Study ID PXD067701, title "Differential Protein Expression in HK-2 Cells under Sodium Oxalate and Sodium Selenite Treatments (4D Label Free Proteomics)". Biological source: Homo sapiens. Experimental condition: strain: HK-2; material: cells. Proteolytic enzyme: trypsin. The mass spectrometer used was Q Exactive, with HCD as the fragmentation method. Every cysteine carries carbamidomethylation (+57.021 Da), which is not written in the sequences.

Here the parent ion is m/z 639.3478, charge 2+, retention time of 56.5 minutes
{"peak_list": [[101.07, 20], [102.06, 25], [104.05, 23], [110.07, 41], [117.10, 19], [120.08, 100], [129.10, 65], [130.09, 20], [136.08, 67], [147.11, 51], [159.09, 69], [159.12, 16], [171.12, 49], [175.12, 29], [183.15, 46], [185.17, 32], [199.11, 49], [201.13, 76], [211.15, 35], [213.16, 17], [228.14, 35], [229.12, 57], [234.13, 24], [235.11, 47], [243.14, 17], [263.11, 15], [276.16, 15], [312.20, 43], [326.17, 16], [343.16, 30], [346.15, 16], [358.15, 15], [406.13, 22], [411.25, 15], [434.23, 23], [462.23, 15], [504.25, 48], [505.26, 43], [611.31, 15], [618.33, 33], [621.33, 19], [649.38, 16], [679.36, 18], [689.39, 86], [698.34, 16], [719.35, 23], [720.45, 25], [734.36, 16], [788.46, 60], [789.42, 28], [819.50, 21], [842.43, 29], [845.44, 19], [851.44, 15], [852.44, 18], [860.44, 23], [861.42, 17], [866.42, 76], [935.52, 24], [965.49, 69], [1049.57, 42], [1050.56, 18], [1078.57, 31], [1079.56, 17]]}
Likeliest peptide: VENFVALATGEK (prob. 99%)
Elemental formula: C57H92N14O19 | Precursor mass error: +11.5 ppm | Bonds covered: 8 of 11 | Protein: Peptidyl-prolyl cis-trans isomerase C (PPIC, P45877) | Position in protein: 67-78 | Species: Homo sapiens | Observed mass: 1276.681 Da | Residues the ladder does not order: V1-E2, A6-L7, T9-G10
Fragment matches: 102.06 [imm. E], 120.08 [imm. F], 129.10 [y1-H2O], 130.09 [y1-NH3], 147.11 [y1], 201.13 [a2], 229.12 [b2], 276.16 [y2], 343.16 [b3], 434.23 [y4], 505.26 [y5], 689.39 [y7], 788.46 [y8], 935.52 [y9], 1049.57 [y10]